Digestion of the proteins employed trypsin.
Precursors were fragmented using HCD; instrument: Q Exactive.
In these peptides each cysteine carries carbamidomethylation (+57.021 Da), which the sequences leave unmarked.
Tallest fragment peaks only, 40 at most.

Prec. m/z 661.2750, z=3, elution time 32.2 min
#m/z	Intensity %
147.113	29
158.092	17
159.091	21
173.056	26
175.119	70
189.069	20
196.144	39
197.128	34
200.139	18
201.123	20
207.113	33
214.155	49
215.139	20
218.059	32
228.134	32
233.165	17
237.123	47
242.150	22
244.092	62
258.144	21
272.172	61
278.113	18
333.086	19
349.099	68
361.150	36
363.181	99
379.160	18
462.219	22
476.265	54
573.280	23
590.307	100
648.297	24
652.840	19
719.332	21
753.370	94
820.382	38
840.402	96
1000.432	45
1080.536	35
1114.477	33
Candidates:
- GDAYCGMLNCSYNLGMR, 99%
Modifications: only the fixed ones | Elemental formula: C80H124N24O27S4 | Mass error: +4.1 ppm | Matched intensity: 58% | Bond coverage: 10 of 16 | Measured neutral mass: 1980.803 Da
Identified fragments: 175.119: y1, 363.181: y3, 476.265: y4, 590.307: y5, 753.370: y6, 840.402: y7, 1000.432: y8, 1114.477: y9, 173.056: b2, 244.092: b3, 158.092: y1-17, 573.280: y5-17, 189.069: int GM, 200.139: int LN-28, 218.059: int CG, 228.134: int LN, 278.113: int YN, 349.099: int CGM